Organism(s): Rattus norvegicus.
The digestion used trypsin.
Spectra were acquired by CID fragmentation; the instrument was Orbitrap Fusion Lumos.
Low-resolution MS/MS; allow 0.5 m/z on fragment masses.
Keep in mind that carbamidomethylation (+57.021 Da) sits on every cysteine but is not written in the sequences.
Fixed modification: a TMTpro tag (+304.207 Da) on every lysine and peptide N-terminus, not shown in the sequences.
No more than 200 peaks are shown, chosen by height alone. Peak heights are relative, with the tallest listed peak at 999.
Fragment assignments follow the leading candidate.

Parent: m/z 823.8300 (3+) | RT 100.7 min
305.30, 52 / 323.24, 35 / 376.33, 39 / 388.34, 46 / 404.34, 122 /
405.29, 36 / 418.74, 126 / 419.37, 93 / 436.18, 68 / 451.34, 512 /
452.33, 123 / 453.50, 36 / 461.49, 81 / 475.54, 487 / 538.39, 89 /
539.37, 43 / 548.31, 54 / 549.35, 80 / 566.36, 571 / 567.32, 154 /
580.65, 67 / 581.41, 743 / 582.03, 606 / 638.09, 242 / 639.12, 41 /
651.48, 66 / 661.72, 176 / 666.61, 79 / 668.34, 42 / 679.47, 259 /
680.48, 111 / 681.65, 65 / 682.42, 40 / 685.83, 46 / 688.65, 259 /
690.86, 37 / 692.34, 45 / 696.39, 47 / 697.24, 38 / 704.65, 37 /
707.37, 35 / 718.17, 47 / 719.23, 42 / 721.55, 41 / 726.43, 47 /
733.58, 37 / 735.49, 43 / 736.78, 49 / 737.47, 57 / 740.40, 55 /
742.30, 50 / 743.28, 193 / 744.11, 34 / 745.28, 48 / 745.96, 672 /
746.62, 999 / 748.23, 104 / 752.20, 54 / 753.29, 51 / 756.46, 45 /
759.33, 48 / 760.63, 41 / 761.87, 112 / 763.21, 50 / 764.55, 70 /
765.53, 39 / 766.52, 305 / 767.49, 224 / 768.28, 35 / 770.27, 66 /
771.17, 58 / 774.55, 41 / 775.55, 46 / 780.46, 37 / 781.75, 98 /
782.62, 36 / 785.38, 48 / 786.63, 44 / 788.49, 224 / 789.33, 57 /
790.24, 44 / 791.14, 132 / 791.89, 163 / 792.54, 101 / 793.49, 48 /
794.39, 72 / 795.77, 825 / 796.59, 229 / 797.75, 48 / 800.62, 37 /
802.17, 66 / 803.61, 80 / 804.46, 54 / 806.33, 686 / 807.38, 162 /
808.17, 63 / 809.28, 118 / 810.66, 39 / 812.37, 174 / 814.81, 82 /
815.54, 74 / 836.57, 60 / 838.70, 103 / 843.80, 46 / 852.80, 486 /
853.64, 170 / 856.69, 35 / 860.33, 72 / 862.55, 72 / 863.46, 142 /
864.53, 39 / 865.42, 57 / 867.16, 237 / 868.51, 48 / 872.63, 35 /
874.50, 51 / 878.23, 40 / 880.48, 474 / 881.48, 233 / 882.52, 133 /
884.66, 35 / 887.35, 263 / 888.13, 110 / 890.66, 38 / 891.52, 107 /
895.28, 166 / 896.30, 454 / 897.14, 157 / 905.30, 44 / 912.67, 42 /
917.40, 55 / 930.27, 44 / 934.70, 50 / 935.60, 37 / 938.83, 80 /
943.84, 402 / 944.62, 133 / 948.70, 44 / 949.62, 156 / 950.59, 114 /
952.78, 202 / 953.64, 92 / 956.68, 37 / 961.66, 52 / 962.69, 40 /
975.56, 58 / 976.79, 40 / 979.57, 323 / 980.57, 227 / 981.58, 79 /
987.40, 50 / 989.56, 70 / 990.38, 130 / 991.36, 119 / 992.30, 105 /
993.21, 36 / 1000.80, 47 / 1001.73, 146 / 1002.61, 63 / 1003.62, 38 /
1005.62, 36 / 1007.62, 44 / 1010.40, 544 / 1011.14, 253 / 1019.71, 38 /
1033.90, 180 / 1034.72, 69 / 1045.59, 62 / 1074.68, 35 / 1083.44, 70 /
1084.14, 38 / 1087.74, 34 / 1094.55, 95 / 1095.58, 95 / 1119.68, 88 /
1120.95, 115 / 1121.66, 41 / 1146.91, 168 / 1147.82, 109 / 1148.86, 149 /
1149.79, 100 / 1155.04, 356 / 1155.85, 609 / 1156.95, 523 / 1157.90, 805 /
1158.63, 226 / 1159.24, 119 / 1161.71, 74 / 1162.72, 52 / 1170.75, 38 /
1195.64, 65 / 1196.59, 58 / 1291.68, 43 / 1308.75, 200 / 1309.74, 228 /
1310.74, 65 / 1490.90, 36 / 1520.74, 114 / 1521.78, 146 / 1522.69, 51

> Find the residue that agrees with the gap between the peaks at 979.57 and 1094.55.
The separation is 114.98, consistent with aspartate (D) at residue mass 115.03.

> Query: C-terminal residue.
Lysine (K).

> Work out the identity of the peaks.
y1 +K 451.34, y2 +D 566.36, y3 +I 679.47, y4 +S 766.52, y5 +N 880.48, y6 +V 979.57, y7 +D 1094.55, y8 +T 1195.64, y9 +L 1308.75, y11 +PD 1520.74, y13²⁺ +KI 1033.90, b1 +V 404.34, b2 +K 836.57, b2²⁺ 418.74, b3 +I 949.62, b3²⁺ 475.54, b5 +PD 1161.71, b5²⁺ 581.41, b6²⁺ +L 638.09, b7²⁺ +T 688.65, b8 +D 1490.90, b8²⁺ 745.96, b9²⁺ +V 795.77, b10²⁺ +N 852.80, b11²⁺ +S 896.30, b12²⁺ +I 952.78, b13²⁺ +D 1010.40, y5-H2O 862.55, y5-NH3 863.46, a1 376.33, b1 isotope 405.29, y1 isotope 452.33, y2 isotope 567.32, y3 isotope 680.48, y5-NH3 isotope 864.53, y5 isotope 881.48, b3 isotope 950.59, y6 isotope 980.57, b5 isotope 1162.72, y8 isotope 1196.59

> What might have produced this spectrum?
VKIPDLTDVNSIDK 0.99

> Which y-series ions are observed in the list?
y1, y2, y3, y4, y5, y6, y7, y8, y9, y11 and y13.

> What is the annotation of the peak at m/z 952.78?
The ion b12²⁺ gives the peak at m/z 952.78; it corresponds to the first 12 residues (VKIPDLTDVNSI), charge 2+.